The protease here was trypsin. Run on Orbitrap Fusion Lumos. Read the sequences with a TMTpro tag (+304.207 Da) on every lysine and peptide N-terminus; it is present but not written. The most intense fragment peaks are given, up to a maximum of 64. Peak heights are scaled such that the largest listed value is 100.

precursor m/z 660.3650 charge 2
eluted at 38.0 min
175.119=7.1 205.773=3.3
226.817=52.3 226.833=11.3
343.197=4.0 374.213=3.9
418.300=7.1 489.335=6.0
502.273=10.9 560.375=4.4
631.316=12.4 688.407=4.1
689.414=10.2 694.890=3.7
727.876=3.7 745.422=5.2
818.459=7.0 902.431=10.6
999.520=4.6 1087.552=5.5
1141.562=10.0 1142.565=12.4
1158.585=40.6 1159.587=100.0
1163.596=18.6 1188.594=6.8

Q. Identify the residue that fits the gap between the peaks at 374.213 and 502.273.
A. Difference 128.060, in line with glutamine (Q) (residue mass 128.059).

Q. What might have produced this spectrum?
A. LAAEEQAQR
Match probability: 99%

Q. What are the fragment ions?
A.
- 175.119: y1
- 374.213: y3
- 502.273: y4
- 631.316: y5
- 902.431: y8
- 418.300: b1
- 489.335: b2
- 560.375: b3
- 689.414: b4
- 818.459: b5

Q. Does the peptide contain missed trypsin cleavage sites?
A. None present.

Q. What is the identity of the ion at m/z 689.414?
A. m/z: 689.414 | Ion: b4 | Description: the first 4 residues (LAAE), charge 1+